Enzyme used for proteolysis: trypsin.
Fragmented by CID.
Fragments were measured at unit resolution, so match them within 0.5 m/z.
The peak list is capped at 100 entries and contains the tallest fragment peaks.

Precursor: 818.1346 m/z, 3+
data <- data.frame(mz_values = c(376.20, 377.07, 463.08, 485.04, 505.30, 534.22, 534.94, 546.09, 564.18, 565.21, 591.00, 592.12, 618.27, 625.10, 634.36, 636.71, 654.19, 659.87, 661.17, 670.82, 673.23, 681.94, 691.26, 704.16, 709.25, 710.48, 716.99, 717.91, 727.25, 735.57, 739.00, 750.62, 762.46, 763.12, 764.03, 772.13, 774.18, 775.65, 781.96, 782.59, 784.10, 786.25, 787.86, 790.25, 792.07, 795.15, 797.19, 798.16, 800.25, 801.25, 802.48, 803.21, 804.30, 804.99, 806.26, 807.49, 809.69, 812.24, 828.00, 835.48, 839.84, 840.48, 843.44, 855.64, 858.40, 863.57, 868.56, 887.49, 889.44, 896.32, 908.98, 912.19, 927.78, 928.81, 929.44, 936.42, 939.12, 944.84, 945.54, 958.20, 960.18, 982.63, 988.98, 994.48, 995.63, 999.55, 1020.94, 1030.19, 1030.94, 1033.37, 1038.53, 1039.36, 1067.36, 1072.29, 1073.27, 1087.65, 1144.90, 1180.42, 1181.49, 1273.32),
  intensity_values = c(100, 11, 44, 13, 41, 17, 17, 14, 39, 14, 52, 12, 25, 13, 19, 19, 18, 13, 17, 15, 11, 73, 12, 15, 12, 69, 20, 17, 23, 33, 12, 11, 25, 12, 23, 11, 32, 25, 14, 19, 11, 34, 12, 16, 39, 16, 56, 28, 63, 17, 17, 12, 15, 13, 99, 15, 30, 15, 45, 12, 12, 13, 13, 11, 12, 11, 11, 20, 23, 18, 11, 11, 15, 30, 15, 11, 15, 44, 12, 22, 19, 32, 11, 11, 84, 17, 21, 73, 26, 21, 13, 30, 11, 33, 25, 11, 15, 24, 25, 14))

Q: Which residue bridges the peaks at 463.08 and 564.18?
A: The match is threonine (T): gap 101.10, residue mass 101.05.

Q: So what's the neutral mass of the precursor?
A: 2451.382 Da [(m/z − 1.00728) × 3].

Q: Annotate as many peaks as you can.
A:
- y(1)+, 376.20
- y(2)+, 463.08
- y(3)+, 564.18
- y(4)+, 727.25
- y(6)+, 958.20
- y(7)+, 1072.29
- y(9)++, 636.71
- b(5)+, 797.19
- b(6)+, 896.32
- b(8)+, 1067.36
- b(9)+, 1180.42
- b(9)++, 591.00
- b(10)++, 634.36
- b(13)++, 828.00
- b(14)++, 863.57
- b(15)++, 944.84
- b(16)++, 995.63
- b(11)-H2O++, 681.94
- prec-H2O+++, 812.24
- y(1)+ iso1, 377.07
- y(3)+ iso1, 565.21
- y(7)+ iso1, 1073.27

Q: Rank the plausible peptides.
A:
1. [+229.1629]-VLELIVNGISINC[+57.0215]AYTSK[+229.1629], probability 99%